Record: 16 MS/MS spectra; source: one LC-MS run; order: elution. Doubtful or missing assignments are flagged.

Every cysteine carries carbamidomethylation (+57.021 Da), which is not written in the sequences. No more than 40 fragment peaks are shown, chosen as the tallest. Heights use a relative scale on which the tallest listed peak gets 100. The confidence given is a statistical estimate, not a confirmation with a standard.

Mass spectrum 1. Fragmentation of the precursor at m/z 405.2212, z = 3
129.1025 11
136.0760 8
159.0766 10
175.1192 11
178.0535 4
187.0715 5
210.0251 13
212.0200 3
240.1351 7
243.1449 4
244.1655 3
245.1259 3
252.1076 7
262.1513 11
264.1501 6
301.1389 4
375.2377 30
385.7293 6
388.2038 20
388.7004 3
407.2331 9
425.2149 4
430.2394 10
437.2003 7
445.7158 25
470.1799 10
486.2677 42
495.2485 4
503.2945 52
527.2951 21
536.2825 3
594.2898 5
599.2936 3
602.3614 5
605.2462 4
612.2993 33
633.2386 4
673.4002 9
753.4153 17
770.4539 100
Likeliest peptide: DAEKPAVQLSR
Chance of being right: 99%
Also possible: none close
Intensity explained: 61%; Bonds covered: 8 of 10; Organism: Chlamydomonas reinhardtii
Fragment matches:
ion	m/z
y(7)	770.4539
y(4)	503.2945
y(4)-17	486.2677
b(6)	612.2993
y(3)	375.2377
y(2)	262.1513
y(1)	175.1192
a(2)	159.0766
y(6)	673.4002
y(7)^2	385.7293
b(2)	187.0715
y(5)	602.3614
b(6)-18	594.2898
y(4)-18^2	243.1449
y(2)-17	245.1259

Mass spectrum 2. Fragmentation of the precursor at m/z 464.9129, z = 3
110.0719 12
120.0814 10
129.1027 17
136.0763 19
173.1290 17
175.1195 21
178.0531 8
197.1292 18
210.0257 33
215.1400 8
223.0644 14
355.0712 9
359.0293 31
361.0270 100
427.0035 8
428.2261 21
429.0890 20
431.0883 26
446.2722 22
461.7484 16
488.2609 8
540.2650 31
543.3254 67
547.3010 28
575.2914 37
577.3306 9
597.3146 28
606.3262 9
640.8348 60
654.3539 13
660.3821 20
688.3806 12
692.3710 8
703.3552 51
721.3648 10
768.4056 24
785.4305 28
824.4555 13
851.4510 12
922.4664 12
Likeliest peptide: ELEVHNQPGTLR
Chance of being right: 90%
Also possible: none close
Intensity explained: 23%; Bonds covered: 5 of 11; Organism: Chlamydomonas reinhardtii
Fragment matches:
ion	m/z
y(5)	543.3254
y(7)	785.4305
y(7)-17	768.4056
y(4)	446.2722
y(1)	175.1195
y(8)^2	461.7484
y(6)-17	654.3539
Imm-H	110.0719
a(2)	215.1400

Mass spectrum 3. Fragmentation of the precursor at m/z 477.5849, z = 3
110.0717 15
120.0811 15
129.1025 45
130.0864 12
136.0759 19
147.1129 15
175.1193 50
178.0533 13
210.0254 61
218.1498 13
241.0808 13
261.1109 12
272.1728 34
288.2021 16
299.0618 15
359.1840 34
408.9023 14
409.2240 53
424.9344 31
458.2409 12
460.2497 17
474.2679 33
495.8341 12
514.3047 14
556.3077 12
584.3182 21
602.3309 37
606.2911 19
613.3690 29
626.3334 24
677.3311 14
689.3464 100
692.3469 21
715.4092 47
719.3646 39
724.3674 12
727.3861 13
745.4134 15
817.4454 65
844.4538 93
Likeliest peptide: EEEIIKEEAAAAK
Chance of being right: 90%
Also possible: none close
Intensity explained: 28%; Bonds covered: 4 of 12; Organism: Chlamydomonas reinhardtii
Fragment matches:
ion	m/z
y(7)	689.3464
y(8)	817.4454
y(8)^2	409.2240
y(1)-18	129.1025
y(1)	147.1129
y(2)	218.1498
b(2)-18	241.0808
y(1)-17	130.0864

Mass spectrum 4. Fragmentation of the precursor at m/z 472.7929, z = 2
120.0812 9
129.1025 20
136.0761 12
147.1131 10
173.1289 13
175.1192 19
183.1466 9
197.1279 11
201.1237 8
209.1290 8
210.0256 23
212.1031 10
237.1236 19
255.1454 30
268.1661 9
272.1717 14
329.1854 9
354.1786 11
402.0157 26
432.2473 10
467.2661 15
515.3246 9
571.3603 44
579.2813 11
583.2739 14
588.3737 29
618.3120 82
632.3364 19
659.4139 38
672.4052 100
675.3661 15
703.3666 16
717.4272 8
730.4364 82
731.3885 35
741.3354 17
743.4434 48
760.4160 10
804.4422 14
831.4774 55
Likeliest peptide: LTAAGATIVK
Chance of being right: 99%
Also possible: none close
Intensity explained: 29%; Bonds covered: 5 of 9; Organism: Chlamydomonas reinhardtii
Fragment matches:
ion	m/z
y(8)	730.4364
y(9)	831.4774
y(7)	659.4139
y(6)	588.3737
y(1)-18	129.1025
b(6)-18	467.2661
b(2)-18	197.1279
y(1)	147.1131
b(3)-18	268.1661

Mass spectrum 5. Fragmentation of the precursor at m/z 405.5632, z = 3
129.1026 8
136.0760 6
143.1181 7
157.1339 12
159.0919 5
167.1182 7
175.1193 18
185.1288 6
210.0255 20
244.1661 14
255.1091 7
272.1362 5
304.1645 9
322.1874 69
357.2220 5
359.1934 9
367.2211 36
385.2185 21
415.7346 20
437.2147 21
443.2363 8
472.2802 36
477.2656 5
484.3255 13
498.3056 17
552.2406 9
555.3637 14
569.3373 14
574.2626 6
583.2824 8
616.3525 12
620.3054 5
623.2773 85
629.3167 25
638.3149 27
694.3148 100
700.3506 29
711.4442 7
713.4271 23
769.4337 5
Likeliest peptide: DRIIAWRER
Chance of being right: 99%
Also possible: none close
Intensity explained: 35%; Bonds covered: 7 of 8; Organism: Chlamydomonas reinhardtii
Fragment matches:
ion	m/z
y(7)^2	472.2802
y(8)^3	367.2211
y(5)-17	700.3506
y(4)-17	629.3167
b(3)	385.2185
y(6)^2	415.7346
y(1)	175.1193
b(4)	498.3056
b(5)	569.3373
y(2)	304.1645
y(5)^2	359.1934
y(3)-17	443.2363
b(2)-17	255.1091
Imm-W	159.0919
b(2)	272.1362
a(3)	357.2220
Another precursor seems to contribute: LAADDFR [z=2] - b(2) 185.1288, y(2) 322.1874, y(3) 437.2147, y(4) 552.2406, y(5) 623.2773, y(6) 694.3148

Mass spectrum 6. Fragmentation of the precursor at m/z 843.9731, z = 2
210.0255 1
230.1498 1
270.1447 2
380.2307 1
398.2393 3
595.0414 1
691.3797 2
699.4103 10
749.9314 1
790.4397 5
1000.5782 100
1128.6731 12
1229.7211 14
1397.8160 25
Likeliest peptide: TSTPATKPIVQTSSLR
Chance of being right: 90%
Also possible: none close
Intensity explained: 98%; Bonds covered: 7 of 15; Organism: Chlamydomonas reinhardtii
Fragment matches:
ion	m/z
y(9)	1000.5782
y(13)	1397.8160
y(11)	1229.7211
y(10)	1128.6731
y(13)^2	699.4103
y(7)	790.4397
internal PATK	398.2393
internal TPA	270.1447
y(6)	691.3797
internal TK	230.1498
y(14)^2	749.9314

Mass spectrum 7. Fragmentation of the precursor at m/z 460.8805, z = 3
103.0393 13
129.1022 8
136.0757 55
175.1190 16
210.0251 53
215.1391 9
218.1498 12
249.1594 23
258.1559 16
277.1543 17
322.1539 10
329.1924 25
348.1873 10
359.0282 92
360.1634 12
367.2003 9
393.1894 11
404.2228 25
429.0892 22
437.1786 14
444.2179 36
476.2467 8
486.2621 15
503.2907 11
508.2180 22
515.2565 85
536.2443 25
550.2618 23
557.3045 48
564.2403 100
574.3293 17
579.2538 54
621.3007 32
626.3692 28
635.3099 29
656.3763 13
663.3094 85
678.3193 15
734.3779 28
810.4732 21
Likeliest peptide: YIAQYYADM(ox)AR
Chance of being right: 99%
Also possible: none close
Intensity explained: 36%; Bonds covered: 7 of 10; Organism: Chlamydomonas reinhardtii
Fragment matches:
ion	m/z
y(5)-64	515.2565
Imm-Y	136.0757
y(5)	579.2538
y(4)-64	444.2179
b(5)-18	621.3007
y(3)-64	329.1924
a(2)	249.1594
y(4)	508.2180
b(2)	277.1543
y(1)	175.1190
y(6)-64	678.3193
y(3)	393.1894
b(3)	348.1873
b(4)	476.2467
Another precursor seems to contribute: DRYEVVALDM(ox)R [z=3] - y(2) 322.1539, y(3) 437.1786, y(4) 550.2618, b(4) 564.2403, b(5) 663.3094

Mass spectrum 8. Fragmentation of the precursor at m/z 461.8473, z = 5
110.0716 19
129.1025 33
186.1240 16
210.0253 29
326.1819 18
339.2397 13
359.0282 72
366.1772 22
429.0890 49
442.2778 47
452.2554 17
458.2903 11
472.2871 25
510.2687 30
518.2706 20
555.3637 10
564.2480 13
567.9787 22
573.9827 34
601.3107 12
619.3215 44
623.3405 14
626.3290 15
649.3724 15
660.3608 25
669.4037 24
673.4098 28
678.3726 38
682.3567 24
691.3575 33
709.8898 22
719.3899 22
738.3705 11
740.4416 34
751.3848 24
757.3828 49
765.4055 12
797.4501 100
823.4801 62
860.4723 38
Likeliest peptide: (ac)-AESAGKPLKHLEFVHTYAHK
Chance of being right: 60%
Also possible: none close
Fragment matches:
ion	m/z
y(5)	619.3215
y(14)^2	860.4723
y(14)^3	573.9827
y(11)^2	691.3575
y(1)-18	129.1025
y(11)-18^2	682.3567
y(4)	518.2706
Imm-H	110.0716
internal KPL	339.2397
y(5)-18	601.3107
y(6)-18	738.3705

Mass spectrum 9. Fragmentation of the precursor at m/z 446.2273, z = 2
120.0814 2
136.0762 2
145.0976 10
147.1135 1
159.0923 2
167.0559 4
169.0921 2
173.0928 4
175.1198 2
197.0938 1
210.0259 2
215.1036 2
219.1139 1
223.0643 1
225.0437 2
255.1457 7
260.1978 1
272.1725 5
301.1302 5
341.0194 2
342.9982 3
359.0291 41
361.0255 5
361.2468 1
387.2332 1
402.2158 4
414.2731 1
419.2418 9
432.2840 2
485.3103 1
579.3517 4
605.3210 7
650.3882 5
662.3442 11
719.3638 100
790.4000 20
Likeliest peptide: TAGGWFPR
Chance of being right: 99%
Also possible: none close
Intensity explained: 69%; Bonds covered: 7 of 7; Organism: Chlamydomonas reinhardtii
Fragment matches:
ion	m/z
y(6)	719.3638
y(7)	790.4000
y(5)	662.3442
a(2)	145.0976
y(3)	419.2418
y(4)	605.3210
y(2)-17	255.1457
y(2)	272.1725
internal GGW	301.1302
b(2)	173.0928
y(3)-17	402.2158
Imm-F	120.0814
y(1)	175.1198
Imm-W	159.0923

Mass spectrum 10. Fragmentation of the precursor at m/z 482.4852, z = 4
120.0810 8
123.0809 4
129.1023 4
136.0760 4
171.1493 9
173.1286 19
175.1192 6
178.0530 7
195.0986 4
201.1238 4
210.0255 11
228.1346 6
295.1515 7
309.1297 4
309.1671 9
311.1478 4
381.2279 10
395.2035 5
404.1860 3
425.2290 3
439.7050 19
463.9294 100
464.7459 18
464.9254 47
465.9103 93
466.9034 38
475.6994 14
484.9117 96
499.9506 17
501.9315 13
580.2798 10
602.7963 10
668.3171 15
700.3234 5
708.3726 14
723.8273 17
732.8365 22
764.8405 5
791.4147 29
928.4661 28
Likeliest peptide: VVSIEMFEHM(ox)KNYQR
Chance of being right: 50%
Also possible: VVSIEM(ox)FEHMKNYQR, 40%
Organism: Chlamydomonas reinhardtii
Fragment matches for the leading candidate:
ion	m/z
y(6)-64	791.4147
y(11)-64^2	732.8365
y(10)-64^2	668.3171
y(5)	708.3726
y(4)	580.2798
a(2)	171.1493
Imm-F	120.0810
y(1)	175.1192
y(11)^2	764.8405
y(10)^2	700.3234
Imm-Y	136.0760

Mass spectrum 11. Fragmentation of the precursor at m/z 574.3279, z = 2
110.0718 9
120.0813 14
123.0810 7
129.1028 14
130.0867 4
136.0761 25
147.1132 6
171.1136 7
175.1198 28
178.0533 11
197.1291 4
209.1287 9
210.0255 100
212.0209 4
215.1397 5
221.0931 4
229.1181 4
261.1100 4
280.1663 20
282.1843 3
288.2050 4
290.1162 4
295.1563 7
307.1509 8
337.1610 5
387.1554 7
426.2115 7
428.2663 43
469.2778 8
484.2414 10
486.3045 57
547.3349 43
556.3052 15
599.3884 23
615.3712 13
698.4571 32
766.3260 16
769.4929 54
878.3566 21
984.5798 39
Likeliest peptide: YGSAAVIPTLR
Chance of being right: 99%
Also possible: none close
Intensity explained: 40%; Bonds covered: 8 of 10; Organism: Chlamydomonas reinhardtii
Fragment matches:
ion	m/z
y(4)	486.3045
y(7)	769.4929
y(10)	984.5798
y(6)	698.4571
y(1)	175.1198
Imm-Y	136.0761
y(5)	599.3884
y(4)-17	469.2778
b(3)-18	290.1162
b(2)	221.0931
y(2)	288.2050

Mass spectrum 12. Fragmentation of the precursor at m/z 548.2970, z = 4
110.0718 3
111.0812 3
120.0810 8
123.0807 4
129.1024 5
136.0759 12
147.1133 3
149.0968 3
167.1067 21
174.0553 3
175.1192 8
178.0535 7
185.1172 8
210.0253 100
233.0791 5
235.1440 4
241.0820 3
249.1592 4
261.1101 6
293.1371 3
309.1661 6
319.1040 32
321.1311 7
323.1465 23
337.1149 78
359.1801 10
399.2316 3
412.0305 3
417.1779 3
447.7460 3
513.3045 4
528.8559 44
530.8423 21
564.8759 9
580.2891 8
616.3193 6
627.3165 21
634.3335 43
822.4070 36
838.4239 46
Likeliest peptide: LERPPNDVVYLGPLSQQHK
Chance of being right: 90%
Also possible: none close
Intensity explained: 14%; Bonds covered: 5 of 18; Organism: Chlamydomonas reinhardtii
Fragment matches:
ion	m/z
b(7)	822.4070
y(5)	627.3165
Imm-Y	136.0759
y(1)-18	129.1024
y(8)^2	447.7460
y(1)	147.1133
b(3)	399.2316
Imm-H	110.0718

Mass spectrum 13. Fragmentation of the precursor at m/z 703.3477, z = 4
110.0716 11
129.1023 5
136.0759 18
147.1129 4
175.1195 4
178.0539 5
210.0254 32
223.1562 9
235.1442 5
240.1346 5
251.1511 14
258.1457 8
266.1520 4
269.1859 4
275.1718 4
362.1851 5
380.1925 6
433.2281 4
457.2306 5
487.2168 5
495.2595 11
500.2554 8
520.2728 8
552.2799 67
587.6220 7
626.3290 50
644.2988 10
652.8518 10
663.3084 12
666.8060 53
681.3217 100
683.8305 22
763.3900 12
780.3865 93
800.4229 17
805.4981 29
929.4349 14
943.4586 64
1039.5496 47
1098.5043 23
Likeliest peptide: HLEFVHTYAHKFASGAAYVEGGYQK
Chance of being right: 90%
Also possible: none close
Intensity explained: 61%; Bonds covered: 11 of 24; Organism: Chlamydomonas reinhardtii
Fragment matches:
ion	m/z
y(6)	681.3217
y(7)	780.3865
y(5)	552.2799
y(8)	943.4586
b(5)	626.3290
Imm-Y	136.0759
b(2)	251.1511
y(6)-18	663.3084
b(6)	763.3900
y(4)	495.2595
Imm-H	110.0716
a(2)	223.1562
y(2)-17	258.1457
b(3)	380.1925
y(1)-18	129.1023
b(3)-18	362.1851
y(2)	275.1718
y(1)	147.1129

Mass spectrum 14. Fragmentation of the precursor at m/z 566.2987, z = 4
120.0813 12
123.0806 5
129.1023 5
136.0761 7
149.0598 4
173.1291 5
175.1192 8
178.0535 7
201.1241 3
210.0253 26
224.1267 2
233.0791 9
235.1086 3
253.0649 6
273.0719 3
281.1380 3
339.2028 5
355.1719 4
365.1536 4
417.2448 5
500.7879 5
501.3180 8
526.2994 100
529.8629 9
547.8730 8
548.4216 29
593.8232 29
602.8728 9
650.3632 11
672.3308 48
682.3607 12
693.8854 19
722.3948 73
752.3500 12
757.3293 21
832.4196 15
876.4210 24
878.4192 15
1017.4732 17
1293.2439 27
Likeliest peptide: TVREEGFGSLWRGNTANVIR
Chance of being right: 90%
Also possible: none close
Intensity explained: 40%; Bonds covered: 9 of 19; Organism: Chlamydomonas reinhardtii
Fragment matches:
ion	m/z
y(13)^2	722.3948
b(6)	672.3308
y(10)^2	593.8232
b(8)	876.4210
y(12)^2	693.8854
Imm-F	120.0813
y(11)^2	650.3632
y(4)	501.3180
y(1)	175.1192
y(9)^2	500.7879
a(2)	173.1291
b(2)	201.1241

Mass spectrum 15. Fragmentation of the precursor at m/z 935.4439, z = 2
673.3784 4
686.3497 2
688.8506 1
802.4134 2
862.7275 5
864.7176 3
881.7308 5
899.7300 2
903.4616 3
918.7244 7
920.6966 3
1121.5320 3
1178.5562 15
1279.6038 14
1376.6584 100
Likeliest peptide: ATGYTPTGSMTEAQWLR
Chance of being right: 90%
Also possible: none close
Intensity explained: 84%; Bonds covered: 7 of 16; Organism: Chlamydomonas reinhardtii
Fragment matches:
ion	m/z
y(12)	1376.6584
y(10)	1178.5562
y(11)	1279.6038
y(5)	673.3784
y(9)	1121.5320
y(7)	903.4616
y(6)	802.4134

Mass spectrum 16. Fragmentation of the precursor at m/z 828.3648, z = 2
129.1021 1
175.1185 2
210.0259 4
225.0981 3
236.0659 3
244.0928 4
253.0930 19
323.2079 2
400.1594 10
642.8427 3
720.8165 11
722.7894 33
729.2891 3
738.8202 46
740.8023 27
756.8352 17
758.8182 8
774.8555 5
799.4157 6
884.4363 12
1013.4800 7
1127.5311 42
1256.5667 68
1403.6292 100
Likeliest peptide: DHFENEFVWNYR
Chance of being right: 99%
Also possible: none close
Intensity explained: 61%; Bonds covered: 6 of 11; Organism: Chlamydomonas reinhardtii
Fragment matches:
ion	m/z
y(10)	1403.6292
y(9)	1256.5667
y(8)	1127.5311
b(2)	253.0930
y(6)	884.4363
b(3)	400.1594
y(7)	1013.4800
internal EN	244.0928
a(2)	225.0981
y(1)	175.1185

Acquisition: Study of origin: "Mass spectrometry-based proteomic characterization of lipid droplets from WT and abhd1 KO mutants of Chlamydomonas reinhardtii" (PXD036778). Sampled organism(s): Chlamydomonas reinhardtii. Lipid droplets isolated by sucrose gradient flotation from French-press lysed N-starved cells, detergent and salt washed, trypsin digested, nanoLC-MS/MS on Q Exactive HF, label-free. The protease used was trypsin. The spectra were recorded on Q Exactive HF.